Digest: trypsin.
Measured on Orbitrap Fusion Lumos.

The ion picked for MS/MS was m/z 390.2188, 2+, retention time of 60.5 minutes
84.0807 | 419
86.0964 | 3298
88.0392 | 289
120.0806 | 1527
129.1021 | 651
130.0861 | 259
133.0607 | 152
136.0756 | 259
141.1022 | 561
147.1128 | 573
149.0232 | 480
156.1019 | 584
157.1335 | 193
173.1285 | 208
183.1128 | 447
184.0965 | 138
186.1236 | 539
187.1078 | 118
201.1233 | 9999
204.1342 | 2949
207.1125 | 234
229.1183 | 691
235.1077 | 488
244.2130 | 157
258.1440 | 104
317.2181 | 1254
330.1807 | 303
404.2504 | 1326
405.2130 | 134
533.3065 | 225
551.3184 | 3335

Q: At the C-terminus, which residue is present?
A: Lysine, K.

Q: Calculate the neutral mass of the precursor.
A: A neutral mass of 778.423 Da follows from (m/z − 1.00728) × 2.

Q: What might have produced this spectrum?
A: DIFSIGK - 0.99

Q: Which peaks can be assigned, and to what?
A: 147.1128 (y1 +K), 204.1342 (y2 +G), 317.2181 (y3 +I), 404.2504 (y4 +S), 551.3184 (y5 +F), 229.1183 (b2 +DI), 129.1021 (y1-H2O), 130.0861 (y1-NH3), 186.1236 (y2-H2O), 187.1078 (y2-NH3), 533.3065 (y5-H2O), 88.0392 (a1), 201.1233 (a2), 207.1125 (int. FS-CO), 235.1077 (int. FS), 258.1440 (int. SIG), 405.2130 (int. FSIG), 84.0807 (immonium K-NH3), 86.0964 (immonium L/I), 120.0806 (immonium F)

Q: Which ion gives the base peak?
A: m/z: 201.1233 | Ion: a2 | Description: the first 2 residues (DI), charge 1+, minus CO